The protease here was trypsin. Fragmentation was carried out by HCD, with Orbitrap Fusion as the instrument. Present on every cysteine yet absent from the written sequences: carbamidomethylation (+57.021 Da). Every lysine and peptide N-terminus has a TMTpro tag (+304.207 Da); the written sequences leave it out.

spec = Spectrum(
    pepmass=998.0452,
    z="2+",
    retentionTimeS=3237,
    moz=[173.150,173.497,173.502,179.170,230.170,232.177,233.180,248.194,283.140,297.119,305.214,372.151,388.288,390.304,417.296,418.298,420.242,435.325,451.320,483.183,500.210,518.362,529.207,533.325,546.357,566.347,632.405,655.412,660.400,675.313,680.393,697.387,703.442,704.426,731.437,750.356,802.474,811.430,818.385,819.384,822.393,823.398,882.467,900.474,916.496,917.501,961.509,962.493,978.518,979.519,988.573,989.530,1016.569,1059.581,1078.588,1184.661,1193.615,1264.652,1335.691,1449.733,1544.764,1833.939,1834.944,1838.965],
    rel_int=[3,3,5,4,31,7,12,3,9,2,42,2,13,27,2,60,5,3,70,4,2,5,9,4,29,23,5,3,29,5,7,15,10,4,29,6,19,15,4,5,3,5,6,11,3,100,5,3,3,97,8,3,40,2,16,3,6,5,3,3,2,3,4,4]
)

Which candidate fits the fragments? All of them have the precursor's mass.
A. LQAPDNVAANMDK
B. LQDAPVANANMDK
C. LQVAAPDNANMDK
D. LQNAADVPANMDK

Answer: D
Tally of matched b and y ions: 10 for A, 10 for B, 10 for C and 20 for D.

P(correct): 0.99
Labelled peaks:
int(PAN): 283.140
intact tag: 305.214
int(NAAD): 372.151
a1: 390.304
b1: 418.298
y1: 451.320
a2: 518.362
int(PANMD): 529.207
b2: 546.357
y2: 566.347
a3: 632.405
b3: 660.400
y3: 697.387
a4: 703.442
b4: 731.437
b5: 802.474
y4: 811.430
y5: 882.467
b6-NH3: 900.474
b6: 917.501
y6-H2O: 961.509
y6-NH3: 962.493
y6: 979.519
a7: 988.573
prec-NH3²⁺: 989.530
b7: 1016.569
y7: 1078.588
b9: 1184.661
y8: 1193.615
y9: 1264.652
y10: 1335.691
y11: 1449.733
b12: 1544.764